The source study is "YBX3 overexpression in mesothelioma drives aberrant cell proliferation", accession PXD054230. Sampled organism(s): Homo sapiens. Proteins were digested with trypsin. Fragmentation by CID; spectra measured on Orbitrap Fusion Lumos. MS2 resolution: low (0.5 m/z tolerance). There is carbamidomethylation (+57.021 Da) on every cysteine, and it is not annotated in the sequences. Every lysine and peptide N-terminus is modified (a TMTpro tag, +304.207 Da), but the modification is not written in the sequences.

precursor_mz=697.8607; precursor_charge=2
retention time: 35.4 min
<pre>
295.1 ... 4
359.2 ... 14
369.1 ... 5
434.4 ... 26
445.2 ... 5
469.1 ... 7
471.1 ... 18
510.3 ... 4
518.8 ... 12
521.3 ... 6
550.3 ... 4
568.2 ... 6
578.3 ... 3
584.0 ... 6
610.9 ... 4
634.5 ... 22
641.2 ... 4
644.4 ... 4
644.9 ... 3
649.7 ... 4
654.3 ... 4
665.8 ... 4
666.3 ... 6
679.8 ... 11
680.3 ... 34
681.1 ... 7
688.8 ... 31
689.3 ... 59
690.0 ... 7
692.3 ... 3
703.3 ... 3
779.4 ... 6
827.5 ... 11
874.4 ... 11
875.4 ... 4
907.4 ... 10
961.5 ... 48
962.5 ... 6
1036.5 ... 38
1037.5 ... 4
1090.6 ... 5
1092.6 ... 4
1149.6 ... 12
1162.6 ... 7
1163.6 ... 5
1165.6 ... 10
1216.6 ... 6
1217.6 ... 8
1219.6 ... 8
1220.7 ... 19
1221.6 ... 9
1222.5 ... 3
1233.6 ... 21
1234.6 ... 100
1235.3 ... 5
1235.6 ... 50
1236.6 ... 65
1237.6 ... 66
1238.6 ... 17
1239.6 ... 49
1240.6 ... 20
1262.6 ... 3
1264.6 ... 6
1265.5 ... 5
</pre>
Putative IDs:
- ESGNSQELAR	high
Formula: C50[13C]7H96N16[15N]2O22
Monoisotopic mass: 1393.7122 Da
Error: -3.8 ppm
Intensity explained: 29%
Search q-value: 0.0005
Source protein: RNA N(6)-adenosine-methyltransferase METTL16 (METTL16, Q86W50)
Position in protein: 415-424
Peak annotations: 689.3 (precursor-H2O^2+); 961.5 (y9); 1036.5 (b7); 434.4 (b1); 1220.7 (b9); 359.2 (y3); 1149.6 (b8); 874.4 (y8); 907.4 (b6); 1221.6 (b9 M+1); 962.5 (y9 M+1); 779.4 (b5); 521.3 (b2); 1037.5 (b7 M+1); 550.3 (a3); 875.4 (y8 M+1); 578.3 (b3); 692.3 (b4); 703.3 (y6)